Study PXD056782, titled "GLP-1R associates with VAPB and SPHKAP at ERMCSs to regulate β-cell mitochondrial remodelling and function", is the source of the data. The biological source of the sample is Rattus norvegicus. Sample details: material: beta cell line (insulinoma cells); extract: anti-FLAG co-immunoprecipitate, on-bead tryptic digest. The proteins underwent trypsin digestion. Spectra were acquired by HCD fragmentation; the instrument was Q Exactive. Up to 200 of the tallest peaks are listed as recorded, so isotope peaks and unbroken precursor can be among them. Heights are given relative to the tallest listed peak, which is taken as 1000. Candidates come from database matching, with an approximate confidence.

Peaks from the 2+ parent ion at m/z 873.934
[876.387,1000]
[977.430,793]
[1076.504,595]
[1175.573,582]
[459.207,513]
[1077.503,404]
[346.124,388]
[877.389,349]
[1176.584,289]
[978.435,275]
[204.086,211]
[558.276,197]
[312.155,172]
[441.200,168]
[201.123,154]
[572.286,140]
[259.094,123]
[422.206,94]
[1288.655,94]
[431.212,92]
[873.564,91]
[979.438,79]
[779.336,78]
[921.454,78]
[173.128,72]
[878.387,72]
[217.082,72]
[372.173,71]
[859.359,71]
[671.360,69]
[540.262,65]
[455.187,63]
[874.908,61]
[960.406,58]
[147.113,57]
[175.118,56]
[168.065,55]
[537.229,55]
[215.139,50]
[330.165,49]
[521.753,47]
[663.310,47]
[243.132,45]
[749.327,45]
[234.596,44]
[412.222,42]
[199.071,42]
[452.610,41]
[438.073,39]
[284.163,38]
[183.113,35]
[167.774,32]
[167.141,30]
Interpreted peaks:
y(1)+ +K	147.113
y(4)+ +SGM	422.206
y(5)+ +D	537.229
y(7)+ +NQ	779.336
y(8)+ +P	876.387
y(9)+ +T	977.430
y(10)+ +V	1076.504
y(11)+ +V	1175.573
y(12)+ +I	1288.655
b(2)+ +LS	201.123
b(3)+ +E	330.165
b(4)+ +E	459.207
b(5)+ +I	572.286
b(6)+ +V	671.360
y(8)-NH3+	859.359
y(9)-NH3+	960.406
b(2)-H2O+	183.113
b(3)-H2O+	312.155
b(4)-H2O+	441.200
a(2)+	173.128
a(4)+	431.212
int SE-H2O	199.071
int EI-CO	215.139
int SE	217.082
int EI	243.132
int EE	259.094
int SEE	346.124
int PNQD	455.187
y(8)+ isotope	877.389
y(8)+ 2nd isotope	878.387
y(9)+ isotope	978.435
y(9)+ 2nd isotope	979.438
y(10)+ isotope	1077.503
y(11)+ isotope	1176.584
Plausible peptides:
1. LSEEIVVTPNQDSGMK (confidence 0.99)
PTMs: none
Elemental formula: C73H123N19O28S
Monoisotopic mass: 1745.8506 Da
Share of listed intensity explained: 85%
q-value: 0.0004
Neutral mass: 1745.853 Da
Order not fixed by the main ion series: L1-S2, N10-Q11, S13-M15